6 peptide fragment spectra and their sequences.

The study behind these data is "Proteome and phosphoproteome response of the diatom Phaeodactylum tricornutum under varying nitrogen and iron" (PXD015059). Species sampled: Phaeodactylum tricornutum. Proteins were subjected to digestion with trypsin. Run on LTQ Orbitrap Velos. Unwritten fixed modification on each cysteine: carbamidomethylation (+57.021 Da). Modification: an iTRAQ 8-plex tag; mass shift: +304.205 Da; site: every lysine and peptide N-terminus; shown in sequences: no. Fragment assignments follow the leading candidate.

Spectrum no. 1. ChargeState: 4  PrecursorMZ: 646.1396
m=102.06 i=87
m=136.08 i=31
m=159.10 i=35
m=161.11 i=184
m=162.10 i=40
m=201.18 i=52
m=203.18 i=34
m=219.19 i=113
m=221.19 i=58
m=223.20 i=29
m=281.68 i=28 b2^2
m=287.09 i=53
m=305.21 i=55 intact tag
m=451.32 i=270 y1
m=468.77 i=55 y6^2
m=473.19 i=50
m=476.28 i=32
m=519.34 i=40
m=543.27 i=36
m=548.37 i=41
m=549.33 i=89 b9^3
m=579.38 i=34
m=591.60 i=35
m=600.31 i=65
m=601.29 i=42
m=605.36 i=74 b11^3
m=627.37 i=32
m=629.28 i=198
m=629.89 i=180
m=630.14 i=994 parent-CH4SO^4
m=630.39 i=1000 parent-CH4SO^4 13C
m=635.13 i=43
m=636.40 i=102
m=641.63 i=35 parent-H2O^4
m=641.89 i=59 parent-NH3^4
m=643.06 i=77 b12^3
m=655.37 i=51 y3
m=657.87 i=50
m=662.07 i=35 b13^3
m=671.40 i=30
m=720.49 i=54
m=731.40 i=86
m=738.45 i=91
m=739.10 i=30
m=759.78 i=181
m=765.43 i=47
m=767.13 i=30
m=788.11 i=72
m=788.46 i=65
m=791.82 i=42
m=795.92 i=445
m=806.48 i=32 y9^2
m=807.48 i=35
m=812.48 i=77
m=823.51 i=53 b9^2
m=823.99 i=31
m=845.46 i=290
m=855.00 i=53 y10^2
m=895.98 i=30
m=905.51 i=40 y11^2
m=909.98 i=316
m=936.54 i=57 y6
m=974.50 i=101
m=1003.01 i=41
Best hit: TRPLTPWGKPALGM(+15.99)K, probability 90%
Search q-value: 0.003
Measured neutral mass: 2580.529 Da

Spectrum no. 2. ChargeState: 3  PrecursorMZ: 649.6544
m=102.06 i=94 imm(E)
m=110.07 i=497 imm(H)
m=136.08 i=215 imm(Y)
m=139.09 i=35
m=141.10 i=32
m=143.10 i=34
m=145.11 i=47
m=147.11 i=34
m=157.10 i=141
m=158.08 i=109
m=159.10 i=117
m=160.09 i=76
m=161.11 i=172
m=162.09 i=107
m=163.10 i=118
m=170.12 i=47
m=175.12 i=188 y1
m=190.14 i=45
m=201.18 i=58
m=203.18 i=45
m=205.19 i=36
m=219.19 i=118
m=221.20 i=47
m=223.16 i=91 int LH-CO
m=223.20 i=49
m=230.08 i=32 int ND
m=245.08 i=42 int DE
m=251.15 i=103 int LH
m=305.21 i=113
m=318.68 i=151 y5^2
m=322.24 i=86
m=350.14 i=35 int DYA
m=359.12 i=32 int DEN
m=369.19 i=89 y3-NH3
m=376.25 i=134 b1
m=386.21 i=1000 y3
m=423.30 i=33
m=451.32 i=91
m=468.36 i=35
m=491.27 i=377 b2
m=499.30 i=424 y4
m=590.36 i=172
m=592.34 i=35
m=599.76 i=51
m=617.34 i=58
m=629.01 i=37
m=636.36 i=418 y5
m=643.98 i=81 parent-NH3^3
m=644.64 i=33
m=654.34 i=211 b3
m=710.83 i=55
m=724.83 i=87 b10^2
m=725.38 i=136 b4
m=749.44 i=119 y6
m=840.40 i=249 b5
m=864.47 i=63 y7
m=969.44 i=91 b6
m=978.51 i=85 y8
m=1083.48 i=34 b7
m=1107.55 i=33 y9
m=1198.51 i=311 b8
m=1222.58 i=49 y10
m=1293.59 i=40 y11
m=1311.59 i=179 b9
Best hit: ADYADENDLHIPNR, probability 99%
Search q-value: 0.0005
Measured neutral mass: 1945.941 Da

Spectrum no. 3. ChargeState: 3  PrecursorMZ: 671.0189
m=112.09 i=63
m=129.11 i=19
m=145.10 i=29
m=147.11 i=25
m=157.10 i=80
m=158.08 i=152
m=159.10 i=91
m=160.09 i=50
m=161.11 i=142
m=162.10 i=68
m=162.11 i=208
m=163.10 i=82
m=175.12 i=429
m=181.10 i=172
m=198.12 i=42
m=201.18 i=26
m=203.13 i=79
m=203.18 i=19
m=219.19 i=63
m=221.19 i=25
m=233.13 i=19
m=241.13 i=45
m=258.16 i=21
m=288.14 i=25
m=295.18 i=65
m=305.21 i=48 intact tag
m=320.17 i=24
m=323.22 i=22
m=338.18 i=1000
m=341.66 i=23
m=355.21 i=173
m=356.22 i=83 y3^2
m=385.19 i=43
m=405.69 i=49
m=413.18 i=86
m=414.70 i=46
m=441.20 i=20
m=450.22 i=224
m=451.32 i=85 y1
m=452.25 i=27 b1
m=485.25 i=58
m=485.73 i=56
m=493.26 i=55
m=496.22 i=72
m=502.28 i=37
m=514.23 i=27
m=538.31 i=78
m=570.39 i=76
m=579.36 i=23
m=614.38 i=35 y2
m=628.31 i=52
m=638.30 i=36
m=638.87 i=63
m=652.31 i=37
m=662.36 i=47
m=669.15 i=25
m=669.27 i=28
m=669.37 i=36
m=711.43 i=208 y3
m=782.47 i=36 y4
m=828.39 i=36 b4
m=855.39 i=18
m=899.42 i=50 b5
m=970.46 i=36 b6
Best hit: M(+15.99)M(+15.99)TQAASTAAPYK, probability 90%
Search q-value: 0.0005
Measured neutral mass: 2010.035 Da

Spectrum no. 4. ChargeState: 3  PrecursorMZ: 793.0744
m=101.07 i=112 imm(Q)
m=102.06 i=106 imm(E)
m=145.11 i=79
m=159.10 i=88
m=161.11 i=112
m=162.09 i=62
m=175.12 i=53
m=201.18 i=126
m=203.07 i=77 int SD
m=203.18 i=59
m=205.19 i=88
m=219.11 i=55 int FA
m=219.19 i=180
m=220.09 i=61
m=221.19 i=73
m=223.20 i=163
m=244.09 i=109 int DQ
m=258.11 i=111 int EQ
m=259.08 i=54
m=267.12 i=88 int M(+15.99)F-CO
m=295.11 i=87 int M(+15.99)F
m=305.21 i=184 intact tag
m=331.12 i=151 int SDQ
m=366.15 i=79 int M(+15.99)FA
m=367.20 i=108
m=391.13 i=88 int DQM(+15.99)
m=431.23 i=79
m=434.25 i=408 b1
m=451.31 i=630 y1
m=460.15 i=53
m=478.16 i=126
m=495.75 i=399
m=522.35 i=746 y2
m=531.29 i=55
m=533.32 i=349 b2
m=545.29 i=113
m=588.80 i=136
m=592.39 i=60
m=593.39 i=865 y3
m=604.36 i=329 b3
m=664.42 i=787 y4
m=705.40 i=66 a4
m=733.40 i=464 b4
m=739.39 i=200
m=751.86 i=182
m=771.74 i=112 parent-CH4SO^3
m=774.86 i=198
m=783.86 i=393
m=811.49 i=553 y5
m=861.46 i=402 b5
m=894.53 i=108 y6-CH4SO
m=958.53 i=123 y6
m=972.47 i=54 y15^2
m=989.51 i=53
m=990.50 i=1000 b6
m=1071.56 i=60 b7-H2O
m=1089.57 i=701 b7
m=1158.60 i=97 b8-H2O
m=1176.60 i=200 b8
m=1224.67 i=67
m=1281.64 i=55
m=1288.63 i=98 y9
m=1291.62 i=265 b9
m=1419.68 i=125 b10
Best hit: EVAEQEVSDQM(+15.99)FAAAK, probability 99%
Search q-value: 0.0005
Measured neutral mass: 2376.201 Da

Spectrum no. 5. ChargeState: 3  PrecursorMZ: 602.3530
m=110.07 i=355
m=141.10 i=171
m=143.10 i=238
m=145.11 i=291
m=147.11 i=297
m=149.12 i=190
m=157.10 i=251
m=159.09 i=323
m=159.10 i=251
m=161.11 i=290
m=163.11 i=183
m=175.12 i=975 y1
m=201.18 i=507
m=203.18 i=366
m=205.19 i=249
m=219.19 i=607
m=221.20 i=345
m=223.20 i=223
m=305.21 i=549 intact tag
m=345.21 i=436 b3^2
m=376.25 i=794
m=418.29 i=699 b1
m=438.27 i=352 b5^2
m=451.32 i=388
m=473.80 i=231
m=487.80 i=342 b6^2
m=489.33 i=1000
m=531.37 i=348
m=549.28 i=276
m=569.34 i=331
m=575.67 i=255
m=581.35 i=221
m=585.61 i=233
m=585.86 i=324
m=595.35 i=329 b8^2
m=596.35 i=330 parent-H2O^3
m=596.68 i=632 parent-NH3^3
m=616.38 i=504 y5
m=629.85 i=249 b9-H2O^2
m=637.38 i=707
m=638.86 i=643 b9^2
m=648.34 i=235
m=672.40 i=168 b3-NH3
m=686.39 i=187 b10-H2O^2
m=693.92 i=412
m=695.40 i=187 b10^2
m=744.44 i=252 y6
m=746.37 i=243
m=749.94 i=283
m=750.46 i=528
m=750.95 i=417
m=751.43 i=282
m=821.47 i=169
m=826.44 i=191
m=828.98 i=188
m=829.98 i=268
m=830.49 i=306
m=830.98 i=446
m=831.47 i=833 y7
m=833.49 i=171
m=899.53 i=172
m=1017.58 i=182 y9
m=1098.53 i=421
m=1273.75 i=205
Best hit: LRDVSVSQSLIQR, probability 99%
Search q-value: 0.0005
Measured neutral mass: 1804.037 Da

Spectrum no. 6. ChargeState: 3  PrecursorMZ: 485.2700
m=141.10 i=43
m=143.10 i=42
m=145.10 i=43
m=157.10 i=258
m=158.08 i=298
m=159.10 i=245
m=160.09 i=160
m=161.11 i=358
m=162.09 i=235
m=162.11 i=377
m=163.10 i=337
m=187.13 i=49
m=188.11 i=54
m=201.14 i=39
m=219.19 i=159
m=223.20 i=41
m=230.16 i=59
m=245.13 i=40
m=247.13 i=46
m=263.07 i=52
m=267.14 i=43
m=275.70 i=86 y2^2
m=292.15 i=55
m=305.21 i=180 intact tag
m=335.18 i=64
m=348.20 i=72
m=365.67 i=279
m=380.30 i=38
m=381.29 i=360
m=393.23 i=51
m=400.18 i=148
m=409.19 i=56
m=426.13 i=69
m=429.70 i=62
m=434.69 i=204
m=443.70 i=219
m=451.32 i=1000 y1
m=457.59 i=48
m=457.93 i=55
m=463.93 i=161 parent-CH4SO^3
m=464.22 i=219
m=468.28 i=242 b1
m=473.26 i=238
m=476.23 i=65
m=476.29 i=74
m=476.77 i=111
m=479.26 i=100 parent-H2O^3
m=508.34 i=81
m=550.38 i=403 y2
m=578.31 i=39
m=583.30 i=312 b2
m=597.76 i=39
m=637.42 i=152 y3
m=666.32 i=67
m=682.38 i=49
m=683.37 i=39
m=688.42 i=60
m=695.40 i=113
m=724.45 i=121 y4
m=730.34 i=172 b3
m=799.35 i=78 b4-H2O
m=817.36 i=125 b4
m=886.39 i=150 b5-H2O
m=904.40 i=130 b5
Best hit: YDM(+15.99)SSVK, probability 90%
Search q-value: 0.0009
Measured neutral mass: 1452.788 Da